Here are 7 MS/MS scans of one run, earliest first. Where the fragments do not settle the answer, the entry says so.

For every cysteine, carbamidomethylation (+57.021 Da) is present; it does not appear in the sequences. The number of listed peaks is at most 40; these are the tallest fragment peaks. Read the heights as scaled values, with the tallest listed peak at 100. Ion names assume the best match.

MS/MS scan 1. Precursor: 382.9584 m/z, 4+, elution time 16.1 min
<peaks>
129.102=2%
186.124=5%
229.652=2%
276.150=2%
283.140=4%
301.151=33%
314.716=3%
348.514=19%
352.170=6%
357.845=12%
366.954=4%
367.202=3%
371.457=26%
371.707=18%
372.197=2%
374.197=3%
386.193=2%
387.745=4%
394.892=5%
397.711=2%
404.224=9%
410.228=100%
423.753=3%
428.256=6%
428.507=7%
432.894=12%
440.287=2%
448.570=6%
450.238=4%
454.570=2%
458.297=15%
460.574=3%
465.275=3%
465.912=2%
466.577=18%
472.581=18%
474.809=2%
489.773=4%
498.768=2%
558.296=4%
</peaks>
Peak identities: b2 = 186.124; y4²⁺ = 229.652; b5²⁺ = 276.150; b3-H2O = 283.140; b3 = 301.151; b9³⁺ = 357.845; b7²⁺ = 397.711; y10³⁺ = 410.228; b11³⁺ = 432.894; y4-H2O = 440.287; y11³⁺ = 448.570; y4 = 458.297; b12³⁺ = 466.577; y9²⁺ = 558.296
Possible sequences:
1. GKDIHDKNYPKTL (secure, 99%)

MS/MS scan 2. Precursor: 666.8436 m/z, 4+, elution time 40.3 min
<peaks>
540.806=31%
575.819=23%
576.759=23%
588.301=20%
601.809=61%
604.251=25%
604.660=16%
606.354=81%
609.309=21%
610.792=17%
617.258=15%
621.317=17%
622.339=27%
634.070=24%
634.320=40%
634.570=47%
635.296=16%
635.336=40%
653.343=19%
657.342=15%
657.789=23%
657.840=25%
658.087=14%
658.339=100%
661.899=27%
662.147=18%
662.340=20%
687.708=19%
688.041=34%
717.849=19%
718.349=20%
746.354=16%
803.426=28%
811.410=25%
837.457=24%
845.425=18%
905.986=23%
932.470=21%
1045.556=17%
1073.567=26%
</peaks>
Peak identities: b6 = 604.251; b18³⁺ = 621.317; prec-H2O⁴⁺ = 662.340; y19³⁺ = 687.708; y19³⁺ isotope = 688.041; b14²⁺ = 717.849; b14²⁺ isotope = 718.349; b15²⁺ = 746.354; y7 = 803.426; b23³⁺ = 811.410; y16²⁺ = 837.457; y17²⁺ = 905.986; y8 = 932.470; y9 = 1045.556
Possible sequences:
1. RMSGGDHLHSGTVVGKLEGEREVTL (probable, 90%)

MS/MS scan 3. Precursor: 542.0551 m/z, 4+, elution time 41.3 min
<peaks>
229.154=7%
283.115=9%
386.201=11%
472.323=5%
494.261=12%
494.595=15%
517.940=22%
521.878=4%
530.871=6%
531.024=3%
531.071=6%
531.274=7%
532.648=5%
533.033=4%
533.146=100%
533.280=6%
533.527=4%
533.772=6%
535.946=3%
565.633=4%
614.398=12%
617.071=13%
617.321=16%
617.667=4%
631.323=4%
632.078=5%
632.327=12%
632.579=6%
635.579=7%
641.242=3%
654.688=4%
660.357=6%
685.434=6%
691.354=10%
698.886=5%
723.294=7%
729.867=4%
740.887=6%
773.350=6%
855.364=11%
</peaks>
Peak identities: b10³⁺ = 386.201; y4 = 472.323; b13³⁺ = 494.261; b13³⁺ isotope = 494.595; b14³⁺ = 517.940; y6 = 614.398; y7 = 685.434; b12²⁺ = 691.354; b13²⁺ = 740.887
Possible sequences:
1. KRM[Oxidation]PEGVRADPQVAAAARLL (probable, 90%)

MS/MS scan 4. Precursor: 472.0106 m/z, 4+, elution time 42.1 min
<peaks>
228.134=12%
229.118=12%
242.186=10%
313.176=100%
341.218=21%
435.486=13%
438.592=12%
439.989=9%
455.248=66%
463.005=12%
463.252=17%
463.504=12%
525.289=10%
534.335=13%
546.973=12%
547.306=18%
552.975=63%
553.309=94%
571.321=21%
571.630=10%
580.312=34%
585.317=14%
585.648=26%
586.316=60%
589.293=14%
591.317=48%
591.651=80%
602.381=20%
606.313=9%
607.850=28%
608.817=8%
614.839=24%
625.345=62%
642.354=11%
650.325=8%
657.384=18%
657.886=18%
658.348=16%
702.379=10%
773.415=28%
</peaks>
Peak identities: b2 = 229.118; y12³⁺ = 438.592; y10²⁺ = 534.335; y16³⁺ = 552.975; y5-H2O = 553.309; y5 = 571.321; b17³⁺ = 580.312; y17³⁺ = 591.317; y17³⁺ isotope = 591.651; y11²⁺ = 607.850; y12²⁺ = 657.384; y12²⁺ isotope = 657.886
Possible sequences:
1. LDGNTAVM[Oxidation]LGKVVSVTHK (probable, 90%)

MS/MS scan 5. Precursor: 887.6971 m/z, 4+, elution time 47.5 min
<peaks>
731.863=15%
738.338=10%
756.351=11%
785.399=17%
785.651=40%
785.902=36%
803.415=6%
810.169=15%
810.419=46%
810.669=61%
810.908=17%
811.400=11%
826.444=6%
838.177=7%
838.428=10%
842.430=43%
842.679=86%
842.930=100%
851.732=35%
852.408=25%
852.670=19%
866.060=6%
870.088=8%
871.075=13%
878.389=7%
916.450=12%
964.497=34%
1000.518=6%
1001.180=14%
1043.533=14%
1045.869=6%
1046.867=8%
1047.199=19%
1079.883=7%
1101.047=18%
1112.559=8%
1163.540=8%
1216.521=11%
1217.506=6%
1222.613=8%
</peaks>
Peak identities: b15²⁺ = 731.863; y15-NH3²⁺ = 842.930; y17²⁺ = 964.497; b30³⁺ = 1001.180; y19²⁺ = 1043.533; b31³⁺ = 1046.867; b31³⁺ isotope = 1047.199; b32³⁺ = 1079.883; y20²⁺ = 1101.047
Possible sequences:
1. AAAGGSVGKKYDEIDSAPEEKARGITINTAHVEY (uncertain, 60%)
2. something unlisted (uncertain, 40%)

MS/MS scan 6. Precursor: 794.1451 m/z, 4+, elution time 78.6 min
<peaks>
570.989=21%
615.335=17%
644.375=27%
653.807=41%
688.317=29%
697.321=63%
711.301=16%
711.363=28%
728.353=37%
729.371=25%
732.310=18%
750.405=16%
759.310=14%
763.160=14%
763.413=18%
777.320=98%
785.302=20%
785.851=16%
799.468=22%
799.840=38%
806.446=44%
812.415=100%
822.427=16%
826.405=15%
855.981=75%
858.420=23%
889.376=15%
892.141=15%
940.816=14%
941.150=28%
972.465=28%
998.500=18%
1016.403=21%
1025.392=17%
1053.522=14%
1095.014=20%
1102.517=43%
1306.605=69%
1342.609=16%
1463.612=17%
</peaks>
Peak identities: b16³⁺ = 570.989; y6 = 711.301; b15²⁺ = 806.446; b16²⁺ = 855.981; b26³⁺ = 940.816; b26³⁺ isotope = 941.150; y13 = 1463.612
Possible sequences:
1. VVRPQESGKGFELAIVPSPNQDNPLM[Oxidation]DGY (uncertain, 60%)
2. something unlisted (uncertain, 40%)

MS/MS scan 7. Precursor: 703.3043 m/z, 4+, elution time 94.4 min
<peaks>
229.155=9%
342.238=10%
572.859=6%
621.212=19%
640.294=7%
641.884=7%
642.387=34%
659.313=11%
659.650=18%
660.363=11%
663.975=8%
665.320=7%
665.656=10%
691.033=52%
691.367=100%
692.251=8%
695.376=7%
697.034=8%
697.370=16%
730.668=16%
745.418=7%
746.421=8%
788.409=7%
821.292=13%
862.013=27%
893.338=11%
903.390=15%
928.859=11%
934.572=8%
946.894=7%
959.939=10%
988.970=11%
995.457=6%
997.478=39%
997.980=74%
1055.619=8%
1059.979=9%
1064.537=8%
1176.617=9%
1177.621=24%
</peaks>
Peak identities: b6 = 621.212; b7 = 692.251
Possible sequences:
1. [Acetyl]-M[Oxidation]ASSEGAAWGAAGGAVSGDDEDDISIAEL (uncertain, 60%)
2. something unlisted (uncertain, 40%)

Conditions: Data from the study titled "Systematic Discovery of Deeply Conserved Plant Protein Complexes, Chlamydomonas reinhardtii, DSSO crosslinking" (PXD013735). Organism: Chlamydomonas reinhardtii. Sample details: run type: fraction series; strain: UTEX 90; material: whole-cell native extract; treatment: DSSO crosslinking (0.5 mM, 1 hour); extract: size exclusion chromatography fraction of native extract; fraction: SEC fraction 14. Digest: chymotrypsin. Instrument and fragmentation method: Orbitrap Fusion Lumos, CID.